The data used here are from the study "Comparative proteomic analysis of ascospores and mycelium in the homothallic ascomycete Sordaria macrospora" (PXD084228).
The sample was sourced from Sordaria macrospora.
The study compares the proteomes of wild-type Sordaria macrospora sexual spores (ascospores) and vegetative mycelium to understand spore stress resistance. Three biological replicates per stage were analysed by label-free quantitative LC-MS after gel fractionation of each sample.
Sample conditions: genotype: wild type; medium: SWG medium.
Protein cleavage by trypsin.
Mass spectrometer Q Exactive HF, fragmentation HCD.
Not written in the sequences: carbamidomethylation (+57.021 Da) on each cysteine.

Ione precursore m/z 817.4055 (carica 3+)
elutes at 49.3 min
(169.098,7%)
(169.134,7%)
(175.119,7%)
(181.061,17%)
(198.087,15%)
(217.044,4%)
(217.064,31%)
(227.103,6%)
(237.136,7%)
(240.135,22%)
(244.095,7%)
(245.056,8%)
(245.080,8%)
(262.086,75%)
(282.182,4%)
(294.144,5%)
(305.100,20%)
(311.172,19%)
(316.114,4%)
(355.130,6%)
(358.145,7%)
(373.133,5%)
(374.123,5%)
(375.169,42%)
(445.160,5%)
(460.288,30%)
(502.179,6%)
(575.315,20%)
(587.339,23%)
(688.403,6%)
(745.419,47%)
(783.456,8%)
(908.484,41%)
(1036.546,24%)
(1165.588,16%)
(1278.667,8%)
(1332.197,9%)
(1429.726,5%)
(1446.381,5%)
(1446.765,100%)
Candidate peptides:
1) M[+15.9949]NLGADEEKPALEQYGIDLTAR	99%
Mods: oxidation on M1
Theoretical neutral mass: 2449.1795 Da
Bonds covered: 12 of 21
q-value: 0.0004
Protein: Clp ATPase C-terminal domain-containing protein (SMACR_05731, A0A8S8ZH05)
Protein positions: 78-99
Peaks accounted for: y13 at 1446.765, b2 at 262.086, y7 at 745.419, b3 at 375.169, y8 at 908.484, y4 at 460.288, y9 at 1036.546, y5 at 575.315, b3-CH4SO at 311.172, y10 at 1165.588, b2-CH4SO at 198.087, y11 at 1278.667, b2-NH3 at 245.056, b3-NH3 at 358.145, internal PA at 169.098, internal GAD at 244.095, y1 at 175.119, y6 at 688.403, internal DEE at 374.123, internal GADE at 373.133, y13-NH3 at 1429.726, internal ADEE at 445.160, internal ADE at 316.114, internal PAL at 282.182